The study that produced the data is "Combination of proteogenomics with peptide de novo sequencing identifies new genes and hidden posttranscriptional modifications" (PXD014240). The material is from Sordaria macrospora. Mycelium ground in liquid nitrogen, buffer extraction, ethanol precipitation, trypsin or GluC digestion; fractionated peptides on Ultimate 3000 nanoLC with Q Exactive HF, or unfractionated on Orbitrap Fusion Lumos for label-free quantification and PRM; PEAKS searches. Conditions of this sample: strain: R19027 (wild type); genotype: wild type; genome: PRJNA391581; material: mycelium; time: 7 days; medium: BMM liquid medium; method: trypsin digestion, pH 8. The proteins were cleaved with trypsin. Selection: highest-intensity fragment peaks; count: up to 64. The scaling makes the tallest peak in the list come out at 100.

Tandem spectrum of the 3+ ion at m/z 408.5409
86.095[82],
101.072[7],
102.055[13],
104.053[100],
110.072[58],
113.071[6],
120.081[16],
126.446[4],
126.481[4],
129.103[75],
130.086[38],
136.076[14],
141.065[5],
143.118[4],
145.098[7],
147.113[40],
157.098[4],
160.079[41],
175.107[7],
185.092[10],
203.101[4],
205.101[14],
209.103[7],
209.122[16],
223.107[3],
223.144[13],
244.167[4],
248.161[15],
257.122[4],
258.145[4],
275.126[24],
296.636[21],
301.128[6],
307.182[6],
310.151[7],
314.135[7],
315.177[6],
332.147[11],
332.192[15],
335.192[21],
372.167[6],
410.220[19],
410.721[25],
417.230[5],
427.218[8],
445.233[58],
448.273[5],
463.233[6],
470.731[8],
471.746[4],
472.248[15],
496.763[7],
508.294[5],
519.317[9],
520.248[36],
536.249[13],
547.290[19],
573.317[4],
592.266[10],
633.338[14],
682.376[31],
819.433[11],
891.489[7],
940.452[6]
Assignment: MTTAHYAISTK
Confidence in the match: very high
Modified residues: none | Mass error: -0.6 ppm | Intensity explained: 54% | Cleavages seen: 7 of 10 | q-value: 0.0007 | Protein's organism: Sordaria macrospora | Observed mass: 1222.601 Da
Fragment annotation:
147.11 y1
248.16 y2
335.19 y3
448.27 y4
519.32 y5
682.38 y6
819.43 y7
410.22 y7²⁺
129.10 y1-H2O
130.09 y1-NH3
205.10 a2
175.11 internal-TT-CO
185.09 internal-TT-H2O
203.10 internal-TT
209.10 internal-AH
301.13 internal-HY
310.15 internal-TAH
372.17 internal-AHY
86.10 immonium L/I
104.05 immonium M
110.07 immonium H
136.08 immonium Y
Probably mixed in: HHGIM[+15.9949]IGMGQK, charge 3, m/z 408.87; its peaks: b2 275.13, b3 332.15, y3 332.19, b4 445.23, y4 463.23, b5 592.27, y6 633.34